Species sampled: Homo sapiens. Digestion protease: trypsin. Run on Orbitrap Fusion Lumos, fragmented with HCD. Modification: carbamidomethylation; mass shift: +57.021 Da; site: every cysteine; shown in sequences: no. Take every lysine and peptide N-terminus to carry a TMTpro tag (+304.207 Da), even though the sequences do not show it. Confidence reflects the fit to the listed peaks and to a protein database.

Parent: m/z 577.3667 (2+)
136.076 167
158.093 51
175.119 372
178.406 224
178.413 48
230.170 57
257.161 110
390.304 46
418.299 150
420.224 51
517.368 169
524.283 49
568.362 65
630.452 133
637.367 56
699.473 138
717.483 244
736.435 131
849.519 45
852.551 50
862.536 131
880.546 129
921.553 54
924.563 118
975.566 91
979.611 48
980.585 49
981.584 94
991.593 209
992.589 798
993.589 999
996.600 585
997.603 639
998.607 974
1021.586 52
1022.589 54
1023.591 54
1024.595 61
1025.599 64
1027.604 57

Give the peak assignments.
175.119 y1 +R
524.283 y4 +SYV
637.367 y5 +L
736.435 y6 +V
418.299 b1 +L
517.368 b2 +V
630.452 b3 +L
717.483 b4 +S
880.546 b5 +Y
979.611 b6 +V
158.093 y1-NH3
257.161 y2-NH3
420.224 y3-NH3
699.473 b4-H2O
862.536 b5-H2O
390.304 a1
852.551 a5
568.362 precursor-H2O++
136.076 immonium Y

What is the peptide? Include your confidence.
- LVLSYVR (prob. 0.95)